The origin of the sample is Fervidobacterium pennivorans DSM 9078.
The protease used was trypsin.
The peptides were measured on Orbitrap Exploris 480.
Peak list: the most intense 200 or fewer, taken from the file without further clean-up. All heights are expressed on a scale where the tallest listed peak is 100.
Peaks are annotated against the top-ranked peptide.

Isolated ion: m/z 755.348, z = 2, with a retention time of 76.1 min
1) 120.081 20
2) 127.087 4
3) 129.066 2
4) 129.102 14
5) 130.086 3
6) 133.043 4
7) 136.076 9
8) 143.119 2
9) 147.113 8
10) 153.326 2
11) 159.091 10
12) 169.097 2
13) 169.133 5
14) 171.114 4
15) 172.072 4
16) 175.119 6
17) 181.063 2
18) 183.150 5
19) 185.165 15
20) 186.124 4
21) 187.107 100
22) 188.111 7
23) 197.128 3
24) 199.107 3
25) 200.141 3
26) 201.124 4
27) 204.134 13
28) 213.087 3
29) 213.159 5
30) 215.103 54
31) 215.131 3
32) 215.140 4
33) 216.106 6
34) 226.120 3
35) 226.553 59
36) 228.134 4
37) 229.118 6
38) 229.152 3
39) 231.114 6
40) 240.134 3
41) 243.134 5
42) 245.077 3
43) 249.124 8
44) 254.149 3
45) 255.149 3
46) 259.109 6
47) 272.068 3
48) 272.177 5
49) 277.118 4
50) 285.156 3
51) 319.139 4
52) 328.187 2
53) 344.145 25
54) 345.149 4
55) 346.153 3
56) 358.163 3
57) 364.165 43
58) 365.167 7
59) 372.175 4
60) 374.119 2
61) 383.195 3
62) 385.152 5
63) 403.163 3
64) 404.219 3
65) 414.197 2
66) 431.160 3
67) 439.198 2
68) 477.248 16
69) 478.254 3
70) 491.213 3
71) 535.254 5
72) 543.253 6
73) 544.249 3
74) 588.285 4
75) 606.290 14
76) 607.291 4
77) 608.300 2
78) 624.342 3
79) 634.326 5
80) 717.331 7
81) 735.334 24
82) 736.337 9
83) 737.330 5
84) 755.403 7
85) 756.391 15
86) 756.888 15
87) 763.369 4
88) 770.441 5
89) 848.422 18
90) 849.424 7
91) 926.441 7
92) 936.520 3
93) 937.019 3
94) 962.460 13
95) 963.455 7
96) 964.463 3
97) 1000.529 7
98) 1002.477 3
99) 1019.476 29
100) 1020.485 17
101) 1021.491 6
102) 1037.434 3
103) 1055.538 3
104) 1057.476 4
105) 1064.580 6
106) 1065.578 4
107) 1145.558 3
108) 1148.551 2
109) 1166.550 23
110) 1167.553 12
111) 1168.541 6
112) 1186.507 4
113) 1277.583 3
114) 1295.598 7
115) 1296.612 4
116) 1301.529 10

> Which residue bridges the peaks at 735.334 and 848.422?
The gap is 113.088, which matches leucine or isoleucine (L/I), residue mass 113.084.

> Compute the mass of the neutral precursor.
By the relation M = (m/z − 1.00728) × 2, M is 1508.681 Da.

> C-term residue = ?
K = lysine.

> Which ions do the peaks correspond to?
m/z 187.107: a2
m/z 215.103: b2
m/z 364.165: y3
m/z 1019.476: y9
m/z 344.145: b3
m/z 735.334: y6
m/z 1166.550: y10
m/z 120.081: immonium F
m/z 848.422: y7
m/z 1020.485: y9 13C
m/z 477.248: y4
m/z 129.102: y1-H2O
m/z 606.290: y5
m/z 962.460: y8
m/z 204.134: y2
m/z 1167.553: y10 13C
m/z 736.337: y6 13C
m/z 147.113: y1
m/z 249.124: internal-EF-CO
m/z 188.111: a2 13C
m/z 365.167: y3 13C
m/z 849.424: y7 13C
m/z 1295.598: y11
m/z 963.455: y8 13C
m/z 229.118: internal-VE
m/z 259.109: internal-EF-H2O
m/z 216.106: b2 13C
m/z 1021.491: y9 13C2
m/z 385.152: internal-EIC[Carbamidomethyl]-H2O
m/z 243.134: internal-LE
m/z 607.291: y5 13C
m/z 1296.612: y11 13C
m/z 186.124: y2-H2O
m/z 133.043: immonium C(cam)
m/z 345.149: b3 13C
m/z 228.134: internal-NL
m/z 201.124: internal-VE-CO
m/z 372.175: internal-LEE
m/z 319.139: internal-FGN
m/z 277.118: internal-EF
m/z 172.072: internal-GN
m/z 215.140: internal-LE-CO
m/z 588.285: y5-H2O
m/z 285.156: internal-GNL
m/z 1277.583: y11-H2O
m/z 491.213: b4
m/z 346.153: y3-H2O
m/z 478.254: y4 13C
m/z 403.163: internal-EIC[Carbamidomethyl]
m/z 200.141: internal-NL-CO
m/z 130.086: y1-NH3
m/z 964.463: y8 13C2
m/z 414.197: internal-GNLE
m/z 608.300: y5 13C2

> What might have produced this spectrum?
#1 DVEFGNLEEIC[Carbamidomethyl]GK, probability 99%

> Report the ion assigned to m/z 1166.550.
Identity of m/z 1166.550: y10 - the last 10 residues (FGNLEEICGK), charge 1+.

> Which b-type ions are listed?
b2, b3 and b4.

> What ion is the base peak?
What appears at m/z 187.107 is a2, namely the first 2 residues (DV), charge 1+, minus CO.